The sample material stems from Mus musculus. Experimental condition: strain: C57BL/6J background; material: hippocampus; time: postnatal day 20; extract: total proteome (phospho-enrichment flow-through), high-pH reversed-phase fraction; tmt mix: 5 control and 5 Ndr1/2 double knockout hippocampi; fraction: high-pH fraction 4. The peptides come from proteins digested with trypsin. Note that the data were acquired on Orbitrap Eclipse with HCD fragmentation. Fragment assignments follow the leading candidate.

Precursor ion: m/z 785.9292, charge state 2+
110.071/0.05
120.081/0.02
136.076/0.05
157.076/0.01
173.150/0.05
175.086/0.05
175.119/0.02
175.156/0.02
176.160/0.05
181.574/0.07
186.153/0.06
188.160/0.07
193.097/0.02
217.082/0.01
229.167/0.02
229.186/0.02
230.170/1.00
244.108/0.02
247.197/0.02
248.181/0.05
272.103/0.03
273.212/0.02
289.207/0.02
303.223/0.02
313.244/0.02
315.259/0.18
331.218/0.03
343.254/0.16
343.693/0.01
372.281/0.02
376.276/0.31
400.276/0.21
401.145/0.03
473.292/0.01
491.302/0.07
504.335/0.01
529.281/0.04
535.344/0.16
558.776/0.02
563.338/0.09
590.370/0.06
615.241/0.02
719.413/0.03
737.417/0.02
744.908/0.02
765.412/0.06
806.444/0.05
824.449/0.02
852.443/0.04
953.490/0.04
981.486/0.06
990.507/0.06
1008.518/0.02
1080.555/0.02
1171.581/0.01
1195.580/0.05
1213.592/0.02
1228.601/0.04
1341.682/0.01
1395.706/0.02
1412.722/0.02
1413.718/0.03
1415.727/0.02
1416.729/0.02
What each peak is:
230.170  whole tag
376.276  y1+
400.276  b2+
315.259  a1+
343.254  b1+
535.344  a3+
563.338  b3+
491.302  y2+
590.370  y3+
765.412  b4+
981.486  b6+
990.507  y6-H2O+
136.076  Y immonium
1195.580  b8+
806.444  y5+
852.443  b5+
1228.601  y8+
953.490  a6+
719.413  y4+
1008.518  y6+
824.449  a5+
1080.555  b7+
737.417  a4+
372.281  a2+
473.292  y2-H2O+
1171.581  y7+
217.082  internal SE
Interpretation: [TMT6plex]-IGYW[Oxidation]SEVDK[TMT6plex]
Confidence: very likely
Modifications: a TMT 6/10/11-plex tag on the N-terminus, oxidation on W4 and a TMT 6/10/11-plex tag on K9 | Theoretical neutral mass: 1569.8445 Da | Matched intensity: 73% | Backbone bonds with an ion: 8 of 8 | Protein match: Glutamate receptor 2 (Gria2, P23819) | Protein positions: 386-394 | Measured neutral mass: 1569.844 Da | Order not shown by the fragments: none